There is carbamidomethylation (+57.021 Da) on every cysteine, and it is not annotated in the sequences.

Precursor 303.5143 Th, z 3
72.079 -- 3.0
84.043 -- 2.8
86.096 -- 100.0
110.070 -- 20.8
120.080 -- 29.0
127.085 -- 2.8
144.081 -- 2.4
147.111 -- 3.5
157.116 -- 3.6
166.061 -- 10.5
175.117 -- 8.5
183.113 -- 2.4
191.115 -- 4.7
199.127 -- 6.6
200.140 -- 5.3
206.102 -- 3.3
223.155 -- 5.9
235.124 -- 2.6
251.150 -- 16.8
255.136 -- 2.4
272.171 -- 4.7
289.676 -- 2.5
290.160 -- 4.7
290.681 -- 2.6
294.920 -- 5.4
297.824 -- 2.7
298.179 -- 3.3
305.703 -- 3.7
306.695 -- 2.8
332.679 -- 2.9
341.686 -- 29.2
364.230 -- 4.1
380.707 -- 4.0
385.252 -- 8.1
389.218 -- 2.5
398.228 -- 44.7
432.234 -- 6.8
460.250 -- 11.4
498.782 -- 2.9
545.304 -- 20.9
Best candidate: LLHGVANGK
Estimated confidence: 0.65
Alternative assignments: something else - 0.35
Observed mass: 907.521 Da
Annotated peaks: 147.11 [y1]; 389.22 [y4]; 545.30 [y6]; 341.69 [y7^2]; 398.23 [y8^2]; 364.23 [b3]; 223.16 [internal LH-CO]; 251.15 [internal LH]; 72.08 [Imm-V]; 86.10 [Imm-L/I]; 110.07 [Imm-H]

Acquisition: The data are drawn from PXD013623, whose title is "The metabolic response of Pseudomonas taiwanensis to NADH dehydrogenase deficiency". The sample originates from Pseudomonas taiwanensis. The study tests whether the three respiratory-chain NADH dehydrogenases of the obligate aerobe Pseudomonas taiwanensis are essential, and how knocking out their genes affects physiology and metabolism. Proteomes of wild type and knockout strains were sampled at early, mid and late exponential growth. Conditions of this sample: strain: VLB120; material: cells. Protease for the digest: trypsin. The spectra were recorded on 6550 iFunnel Q-TOF LC/MS.